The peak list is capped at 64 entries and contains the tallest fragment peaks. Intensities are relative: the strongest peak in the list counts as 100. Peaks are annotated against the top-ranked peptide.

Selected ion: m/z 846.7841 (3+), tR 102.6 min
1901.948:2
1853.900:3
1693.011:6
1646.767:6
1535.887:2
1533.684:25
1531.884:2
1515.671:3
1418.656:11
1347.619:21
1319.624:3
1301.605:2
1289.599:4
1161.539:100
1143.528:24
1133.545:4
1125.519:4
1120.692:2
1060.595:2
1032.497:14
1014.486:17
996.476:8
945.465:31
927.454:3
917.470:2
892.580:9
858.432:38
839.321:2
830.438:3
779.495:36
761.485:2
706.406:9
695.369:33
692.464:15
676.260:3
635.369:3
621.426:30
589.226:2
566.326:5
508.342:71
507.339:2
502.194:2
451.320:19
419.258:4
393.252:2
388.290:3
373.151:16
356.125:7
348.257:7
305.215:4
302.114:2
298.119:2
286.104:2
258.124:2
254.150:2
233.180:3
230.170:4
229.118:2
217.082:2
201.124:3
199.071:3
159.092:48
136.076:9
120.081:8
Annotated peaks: 451.320 [y1 +K[TMTpro]]; 508.342 [y2 +G]; 621.426 [y3 +L]; 692.464 [y4 +A]; 779.495 [y5 +S]; 892.580 [y6 +I]; 1120.692 [y8 +DL]; 419.258 [b1 +[TMTpro]-N]; 566.326 [b2 +F]; 695.369 [b3 +E]; 858.432 [b4 +Y]; 945.465 [b5 +S]; 1032.497 [b6 +S]; 1161.539 [b7 +E]; 1347.619 [b8 +W]; 1418.656 [b9 +A]; 1533.684 [b10 +D]; 1646.767 [b11 +L]; 761.485 [y5-H2O]; 927.454 [b5-H2O]; 1014.486 [b6-H2O]; 1143.528 [b7-H2O]; 1515.671 [b10-H2O]; 830.438 [a4]; 917.470 [a5]; 1133.545 [a7]; 1319.624 [a8]; 199.071 [SE-H2O internal]; 201.124 [IS internal]; 217.082 [SE internal]; 229.118 [DL internal]; 258.124 [WA internal]; 373.151 [WAD internal]; 502.194 [EWAD internal]; 120.081 [immonium F]; 136.076 [immonium Y]; 159.092 [immonium W]; 305.215 [whole tag]
Match: [TMTpro]-NFEYSSEWADLISALGK[TMTpro] (0.99)
Share of listed intensity explained: 88%
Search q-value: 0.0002
Observed mass: 2537.330 Da

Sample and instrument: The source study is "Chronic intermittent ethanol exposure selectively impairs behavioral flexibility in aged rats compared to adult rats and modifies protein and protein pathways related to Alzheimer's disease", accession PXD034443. Sampled organism(s): Rattus norvegicus. The peptides result from digestion with trypsin. Which instrument? Q Exactive HF.